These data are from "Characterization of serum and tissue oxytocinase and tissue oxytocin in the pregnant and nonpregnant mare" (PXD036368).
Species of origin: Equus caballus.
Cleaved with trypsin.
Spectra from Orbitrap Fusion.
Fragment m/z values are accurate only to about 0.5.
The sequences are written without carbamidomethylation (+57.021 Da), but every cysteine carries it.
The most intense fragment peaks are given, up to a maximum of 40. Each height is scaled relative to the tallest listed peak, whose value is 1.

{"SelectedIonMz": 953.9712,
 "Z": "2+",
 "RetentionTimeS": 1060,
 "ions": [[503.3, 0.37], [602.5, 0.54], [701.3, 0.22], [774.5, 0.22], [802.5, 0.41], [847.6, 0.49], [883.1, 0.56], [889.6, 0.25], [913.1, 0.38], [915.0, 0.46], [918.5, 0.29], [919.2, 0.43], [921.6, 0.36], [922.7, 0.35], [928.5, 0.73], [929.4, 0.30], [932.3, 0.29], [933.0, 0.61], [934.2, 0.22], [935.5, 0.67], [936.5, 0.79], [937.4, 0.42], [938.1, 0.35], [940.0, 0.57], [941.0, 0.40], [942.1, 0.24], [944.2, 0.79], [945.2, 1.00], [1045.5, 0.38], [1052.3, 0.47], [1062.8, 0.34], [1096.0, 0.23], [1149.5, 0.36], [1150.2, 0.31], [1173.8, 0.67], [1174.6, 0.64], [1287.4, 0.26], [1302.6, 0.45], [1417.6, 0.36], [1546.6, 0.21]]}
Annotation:
- 503.3: y_4
- 602.5: y_5
- 701.3: y_6
- 802.5: y_7
- 847.6: y_14++
- 883.1: y_15++
- 918.5: y_16++
- 945.2: p-H2O++
- 1045.5: y_9
- 1174.6: y_10
- 1287.4: b_12-H2O
- 1302.6: y_11
- 1417.6: y_12
- 1546.6: y_13
Possible peptides:
1. AAAFEDQENETVVVKEK - 0.99
PTMs: none
Chemical formula: C82H131N21O31
Monoisotopic mass: 1905.9320 Da
Precursor mass error: -2.2 ppm
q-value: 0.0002
Protein match: Talin 1 (TLN1, A0A9L0T6A2)
Protein positions: 2580-2596
Protein's organism: Equus caballus
Observed mass: 1905.928 Da
Order not fixed by the main ion series: N9-E10, V14-K17